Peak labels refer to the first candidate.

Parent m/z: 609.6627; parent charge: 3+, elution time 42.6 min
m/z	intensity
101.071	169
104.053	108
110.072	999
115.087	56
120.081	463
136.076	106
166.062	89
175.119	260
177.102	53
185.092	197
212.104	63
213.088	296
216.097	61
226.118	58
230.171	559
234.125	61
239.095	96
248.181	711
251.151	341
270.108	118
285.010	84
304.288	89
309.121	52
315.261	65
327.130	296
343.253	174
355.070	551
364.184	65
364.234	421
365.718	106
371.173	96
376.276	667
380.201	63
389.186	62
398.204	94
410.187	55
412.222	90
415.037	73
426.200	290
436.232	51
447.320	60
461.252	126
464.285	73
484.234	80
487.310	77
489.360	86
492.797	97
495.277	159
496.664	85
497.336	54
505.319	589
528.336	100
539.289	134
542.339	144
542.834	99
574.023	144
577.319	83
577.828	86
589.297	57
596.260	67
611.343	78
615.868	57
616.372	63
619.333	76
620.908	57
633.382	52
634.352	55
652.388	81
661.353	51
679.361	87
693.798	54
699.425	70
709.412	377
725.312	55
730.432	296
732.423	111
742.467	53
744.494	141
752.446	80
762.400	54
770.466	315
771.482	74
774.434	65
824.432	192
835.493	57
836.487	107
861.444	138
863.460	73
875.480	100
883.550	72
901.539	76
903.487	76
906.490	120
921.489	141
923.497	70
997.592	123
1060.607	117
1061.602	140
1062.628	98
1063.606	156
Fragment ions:
376.276	y1 +K[TMT6plex]
505.319	y2 +E
652.388	y3 +F
709.412	y4 +G
824.432	y5 +D
921.489	y6 +P
461.252	y6++
251.151	b2 +IH
364.234	b3 +I
495.277	b4 +M
679.361	b6 +PS
906.490	b8 +LN
487.310	y2-H2O
903.487	y6-H2O
661.353	b6-H2O
774.434	b7-H2O
270.108	int(PDG)
327.130	int(NPD)
412.222	int(PSLN)
104.053	Imm-M
110.072	Imm-H
120.081	Imm-F
230.171	intact tag
Candidates, best first:
1) IHIMPSLNPDGFEK[TMT6plex], 99%
Elemental formula: C80[13C]4H132N19[15N]O23S
Calculated monoisotopic mass: 1825.9599 Da
Precursor mass error: +3.5 ppm
Backbone bonds with an ion: 10 of 13
Source protein: Carboxypeptidase E (Cpe, P15087)
Location: 151-164
Organism: Rattus norvegicus
Measured neutral mass: 1825.966 Da
Order taken from the database: I1-H2, P5-S6, L7-N8

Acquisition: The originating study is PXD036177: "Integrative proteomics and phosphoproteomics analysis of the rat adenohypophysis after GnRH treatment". The origin of the sample is Rattus norvegicus. Conditions of this sample: material: adenohypophysis; multiplexed conditions: negative control and GnRH (gonadorelin) treated. Proteolysis was carried out with trypsin. Run on Q Exactive HF, fragmented with HCD.